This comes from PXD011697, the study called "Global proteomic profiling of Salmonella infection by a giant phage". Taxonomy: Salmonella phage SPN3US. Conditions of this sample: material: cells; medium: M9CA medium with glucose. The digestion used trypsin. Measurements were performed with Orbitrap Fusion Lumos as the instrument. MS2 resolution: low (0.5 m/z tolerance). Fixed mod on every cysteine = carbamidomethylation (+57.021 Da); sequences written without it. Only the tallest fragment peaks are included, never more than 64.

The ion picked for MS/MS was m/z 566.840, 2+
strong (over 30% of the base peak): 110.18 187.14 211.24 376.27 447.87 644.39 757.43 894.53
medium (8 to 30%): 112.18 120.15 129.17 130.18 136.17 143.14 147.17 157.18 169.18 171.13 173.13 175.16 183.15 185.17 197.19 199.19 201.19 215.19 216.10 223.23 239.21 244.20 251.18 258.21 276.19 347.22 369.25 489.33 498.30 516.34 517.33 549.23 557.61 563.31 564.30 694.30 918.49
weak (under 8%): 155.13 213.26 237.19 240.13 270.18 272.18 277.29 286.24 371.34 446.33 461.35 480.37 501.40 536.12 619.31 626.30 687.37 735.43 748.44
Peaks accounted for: 644.39 (y6+) | 376.27 (b3+) | 211.24 (a2+) | 447.87 (y8++) | 894.53 (y8+) | 110.18 (Imm-H) | 757.43 (y7+) | 147.17 (y1+) | 489.33 (b4+) | 129.17 (y1-H2O+) | 239.21 (b2+) | 347.22 (y3+) | 258.21 (y2-H2O+) | 276.19 (y2+) | 687.37 (b6+) | 626.30 (y6-H2O+) | 461.35 (a4+) | 446.33 (y4+)
Call: [Delta:H(2)C(2)]-VLHLPTVAEK (confidence 0.75)
Neutral mass: 1131.665 Da